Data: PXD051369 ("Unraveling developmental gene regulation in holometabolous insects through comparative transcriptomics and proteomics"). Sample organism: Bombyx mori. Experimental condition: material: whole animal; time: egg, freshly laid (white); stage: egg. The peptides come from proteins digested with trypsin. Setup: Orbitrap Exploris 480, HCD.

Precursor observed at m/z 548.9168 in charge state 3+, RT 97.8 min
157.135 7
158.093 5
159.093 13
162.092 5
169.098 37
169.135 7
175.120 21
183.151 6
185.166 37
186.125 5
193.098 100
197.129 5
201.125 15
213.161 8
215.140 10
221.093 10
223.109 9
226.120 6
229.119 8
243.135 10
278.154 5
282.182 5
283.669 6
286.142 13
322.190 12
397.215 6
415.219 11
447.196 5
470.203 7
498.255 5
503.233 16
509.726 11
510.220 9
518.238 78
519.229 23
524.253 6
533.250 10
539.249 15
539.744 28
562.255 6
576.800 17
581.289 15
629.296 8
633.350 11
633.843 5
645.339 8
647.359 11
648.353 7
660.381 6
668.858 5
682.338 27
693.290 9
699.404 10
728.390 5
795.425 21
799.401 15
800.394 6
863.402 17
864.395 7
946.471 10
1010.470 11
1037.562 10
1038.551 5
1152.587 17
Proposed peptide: GYGDLEFGLMM(ox)HMK
Chance of being right: 90%
Not ruled out: GYGDLEFGLM(ox)MHMK, 5%
These differ only in where the modification sits.
Mods: oxidation on M11 | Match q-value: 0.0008 | Organism: Bombyx mori | Neutral mass: 1643.729 Da
Assigned peaks (best match): 193.10 is a2 | 221.09 is b2 | 278.15 is y2 | 415.22 is y3 | 498.26 is y4-CH4SO | 562.26 is y4 | 629.30 is y5-CH4SO | 693.29 is y5 | 799.40 is y7-CH4SO | 863.40 is y7 | 946.47 is y8-CH4SO | 1010.47 is y8